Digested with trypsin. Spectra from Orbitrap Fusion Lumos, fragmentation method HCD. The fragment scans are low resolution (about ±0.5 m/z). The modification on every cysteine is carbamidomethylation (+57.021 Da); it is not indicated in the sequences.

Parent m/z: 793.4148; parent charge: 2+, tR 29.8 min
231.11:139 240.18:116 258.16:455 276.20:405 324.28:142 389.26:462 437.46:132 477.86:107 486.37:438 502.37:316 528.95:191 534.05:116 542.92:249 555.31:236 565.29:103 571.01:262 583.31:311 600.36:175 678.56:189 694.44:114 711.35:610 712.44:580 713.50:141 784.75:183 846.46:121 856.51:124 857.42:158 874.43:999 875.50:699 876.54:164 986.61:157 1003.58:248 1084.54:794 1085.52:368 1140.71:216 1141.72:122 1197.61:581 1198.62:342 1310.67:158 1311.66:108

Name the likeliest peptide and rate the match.
TENTHQYPIIIEK (confidence 99%)

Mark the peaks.
874.43 [b7], 1084.54 [b9], 711.35 [b6], 1197.61 [b10], 389.26 [y3], 258.16 [y2-H2O], 486.37 [b8 2+], 276.20 [y2], 1085.52 [b9 13C], 1198.62 [b10 13C], 502.37 [y4], 583.31 [b5], 571.01 [y9 2+], 542.92 [b9 2+], 1003.58 [y8], 555.31 [a5], 1140.71 [y9], 678.56 [y11 2+], 784.75 [precursor-H2O 2+], 857.42 [b7-NH3], 1310.67 [b11], 986.61 [y8-NH3], 231.11 [b2], 1141.72 [y9 13C], 694.44 [y6-H2O], 1311.66 [b11 13C], 565.29 [b5-H2O]

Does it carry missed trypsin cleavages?
None.

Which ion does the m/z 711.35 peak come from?
At m/z 711.35: b6, corresponding to the first 6 residues (TENTHQ), charge 1+.